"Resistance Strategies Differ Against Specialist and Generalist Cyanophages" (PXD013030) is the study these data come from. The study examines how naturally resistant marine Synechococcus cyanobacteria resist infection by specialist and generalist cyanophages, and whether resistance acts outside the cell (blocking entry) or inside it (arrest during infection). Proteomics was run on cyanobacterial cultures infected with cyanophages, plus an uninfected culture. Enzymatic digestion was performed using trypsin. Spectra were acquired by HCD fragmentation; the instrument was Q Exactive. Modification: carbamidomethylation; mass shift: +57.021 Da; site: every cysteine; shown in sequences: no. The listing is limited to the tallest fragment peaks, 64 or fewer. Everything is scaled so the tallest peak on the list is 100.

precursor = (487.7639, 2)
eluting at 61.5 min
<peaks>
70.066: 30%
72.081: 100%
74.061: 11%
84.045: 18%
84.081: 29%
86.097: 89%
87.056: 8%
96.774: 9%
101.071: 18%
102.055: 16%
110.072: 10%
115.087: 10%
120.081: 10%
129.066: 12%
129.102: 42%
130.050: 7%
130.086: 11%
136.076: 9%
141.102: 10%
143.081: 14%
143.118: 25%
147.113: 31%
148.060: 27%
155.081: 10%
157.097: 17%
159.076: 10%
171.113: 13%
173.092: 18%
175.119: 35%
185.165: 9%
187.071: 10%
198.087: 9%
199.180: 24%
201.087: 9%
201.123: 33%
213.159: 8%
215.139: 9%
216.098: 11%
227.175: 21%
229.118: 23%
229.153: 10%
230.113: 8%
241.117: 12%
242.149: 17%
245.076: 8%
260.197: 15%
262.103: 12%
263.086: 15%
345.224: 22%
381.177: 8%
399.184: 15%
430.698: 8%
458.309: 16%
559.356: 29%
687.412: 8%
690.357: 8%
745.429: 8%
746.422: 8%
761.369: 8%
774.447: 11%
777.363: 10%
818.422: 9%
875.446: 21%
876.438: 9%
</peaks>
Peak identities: 175.119 = y1 +R | 345.224 = y3 +AV | 458.309 = y4 +I | 559.356 = y5 +T | 687.412 = y6 +Q | 774.447 = y7 +S | 201.087 = b2 +EA | 102.055 = a1 | 173.092 = a2 | 72.081 = immonium V | 74.061 = immonium T | 84.045 = immonium E-H2O | 86.097 = immonium L/I | 101.071 = immonium Q
Shortlist: {"EASQTIAVR": "85%"}
Precursor mass error: -6.2 ppm | Intensity explained: 36% | Backbone bonds with an ion: 6 of 8 | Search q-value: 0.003 | Measured neutral mass: 973.513 Da | Termini: one end was not made by the enzyme | Order not shown by the fragments: E1-A2, A7-V8